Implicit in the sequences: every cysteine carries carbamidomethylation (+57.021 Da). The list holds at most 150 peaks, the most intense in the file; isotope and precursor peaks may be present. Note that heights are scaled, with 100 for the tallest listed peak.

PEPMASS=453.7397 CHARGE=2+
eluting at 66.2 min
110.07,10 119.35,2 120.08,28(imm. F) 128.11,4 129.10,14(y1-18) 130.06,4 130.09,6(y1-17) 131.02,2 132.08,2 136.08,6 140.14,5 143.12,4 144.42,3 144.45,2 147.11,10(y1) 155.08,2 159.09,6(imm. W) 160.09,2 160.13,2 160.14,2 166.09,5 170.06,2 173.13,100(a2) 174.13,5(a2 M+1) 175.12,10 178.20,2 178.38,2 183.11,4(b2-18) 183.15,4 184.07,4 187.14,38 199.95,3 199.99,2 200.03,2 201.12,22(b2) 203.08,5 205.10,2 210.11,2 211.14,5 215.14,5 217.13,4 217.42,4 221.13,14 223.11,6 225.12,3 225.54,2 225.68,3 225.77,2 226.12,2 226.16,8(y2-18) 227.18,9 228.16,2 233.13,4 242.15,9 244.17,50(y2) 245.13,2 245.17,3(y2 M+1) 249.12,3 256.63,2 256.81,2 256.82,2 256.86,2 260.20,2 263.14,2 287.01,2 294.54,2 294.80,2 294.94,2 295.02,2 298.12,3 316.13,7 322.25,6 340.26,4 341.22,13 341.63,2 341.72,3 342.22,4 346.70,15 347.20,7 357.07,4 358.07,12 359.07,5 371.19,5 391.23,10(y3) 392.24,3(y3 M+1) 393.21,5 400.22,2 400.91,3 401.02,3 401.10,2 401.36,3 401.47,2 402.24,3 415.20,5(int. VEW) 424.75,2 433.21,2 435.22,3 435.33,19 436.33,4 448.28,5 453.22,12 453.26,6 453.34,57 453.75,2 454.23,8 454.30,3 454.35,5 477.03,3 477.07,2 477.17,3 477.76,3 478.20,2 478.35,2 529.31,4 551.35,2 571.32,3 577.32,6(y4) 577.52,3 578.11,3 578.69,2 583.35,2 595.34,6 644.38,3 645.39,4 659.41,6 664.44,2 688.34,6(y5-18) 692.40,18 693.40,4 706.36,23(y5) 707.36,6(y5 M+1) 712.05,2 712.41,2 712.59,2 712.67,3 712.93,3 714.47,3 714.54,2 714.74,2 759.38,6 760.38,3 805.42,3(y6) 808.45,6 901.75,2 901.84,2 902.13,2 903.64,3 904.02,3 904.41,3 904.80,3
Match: TVEWFPK
How sure: confident
Modifications: none
Calculated monoisotopic mass: 905.4647 Da
Precursor mass error: +0.2 ppm
Matched intensity: 34%
Protein: Leucine carboxyl methyltransferase 1 (A0A0F7SS19)
Precursor neutral mass: 905.465 Da
Order not fixed by the main ion series: none

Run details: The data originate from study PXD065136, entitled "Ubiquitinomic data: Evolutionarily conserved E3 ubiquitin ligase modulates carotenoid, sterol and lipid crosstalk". The biological source of the sample is Phaffia rhodozyma. Recorded for this sample: strain: CBS 6938; material: cells; time: 12 h culture; extract: K-ε-GG ubiquitin remnant peptide enrichment. Proteolysis: trypsin. Instrument: Q Exactive HF-X (fragmentation by HCD).